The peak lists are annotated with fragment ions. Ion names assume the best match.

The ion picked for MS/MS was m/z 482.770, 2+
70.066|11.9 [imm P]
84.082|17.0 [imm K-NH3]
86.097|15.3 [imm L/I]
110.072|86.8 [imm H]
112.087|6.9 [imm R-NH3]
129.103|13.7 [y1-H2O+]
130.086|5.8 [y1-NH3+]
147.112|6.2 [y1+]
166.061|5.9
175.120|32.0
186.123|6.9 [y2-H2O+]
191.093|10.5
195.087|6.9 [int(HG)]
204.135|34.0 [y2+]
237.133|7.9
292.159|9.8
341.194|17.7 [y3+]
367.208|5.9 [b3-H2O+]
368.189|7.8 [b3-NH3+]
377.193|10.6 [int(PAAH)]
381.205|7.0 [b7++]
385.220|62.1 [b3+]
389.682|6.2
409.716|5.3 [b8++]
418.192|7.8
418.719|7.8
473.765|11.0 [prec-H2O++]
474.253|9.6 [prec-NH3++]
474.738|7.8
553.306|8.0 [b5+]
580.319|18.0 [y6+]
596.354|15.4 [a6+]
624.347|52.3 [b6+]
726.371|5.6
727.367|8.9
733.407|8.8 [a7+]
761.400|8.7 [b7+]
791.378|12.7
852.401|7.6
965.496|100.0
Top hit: RLDPAAHGK
Assignment confidence: very high
Next best: n/a
Modifications: none | Chemical formula: C41H69N15O12 | Calculated monoisotopic mass: 963.5250 Da | Backbone bonds with an ion: 5 of 8 | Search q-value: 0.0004 | Residues the ladder does not order: R1-D3, P4-A5

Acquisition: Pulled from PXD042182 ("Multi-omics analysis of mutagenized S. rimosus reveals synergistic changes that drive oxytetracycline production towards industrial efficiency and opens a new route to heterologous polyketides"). Organism(s): Streptomyces rimosus subsp. rimosus. Sample details: material: cells. Protease: trypsin. Instrument for these spectra: Q Exactive HF. These are deconvoluted peaks, so an ion of higher charge, the precursor included, can appear at its 1+ m/z.